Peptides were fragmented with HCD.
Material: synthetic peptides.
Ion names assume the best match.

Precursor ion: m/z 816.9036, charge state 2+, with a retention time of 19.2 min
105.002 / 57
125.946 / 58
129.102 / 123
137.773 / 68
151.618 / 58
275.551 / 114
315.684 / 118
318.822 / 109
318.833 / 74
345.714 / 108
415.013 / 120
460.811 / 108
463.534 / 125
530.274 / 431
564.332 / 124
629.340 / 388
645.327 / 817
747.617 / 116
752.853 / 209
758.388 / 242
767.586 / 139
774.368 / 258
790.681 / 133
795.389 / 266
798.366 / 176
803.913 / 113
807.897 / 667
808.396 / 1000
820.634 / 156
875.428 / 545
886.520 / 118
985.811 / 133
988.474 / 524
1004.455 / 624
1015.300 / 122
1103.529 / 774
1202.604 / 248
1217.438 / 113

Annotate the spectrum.
645.327 [y6+]; 774.368 [y7+ +E]; 875.428 [y8+ +T]; 1004.455 [y9+ +E]; 1103.529 [y10+ +V]; 1202.604 [y11+ +V]; 752.853 [y14++ +GNM]; 530.274 [b5+]; 629.340 [b6+ +V]; 758.388 [b7+ +E]; 988.474 [b9+ +TE]; 807.897 [prec-H2O++]; 808.396 [prec-NH3++]

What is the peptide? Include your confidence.
KGNMVVETEPSSAQR (secure, 99%)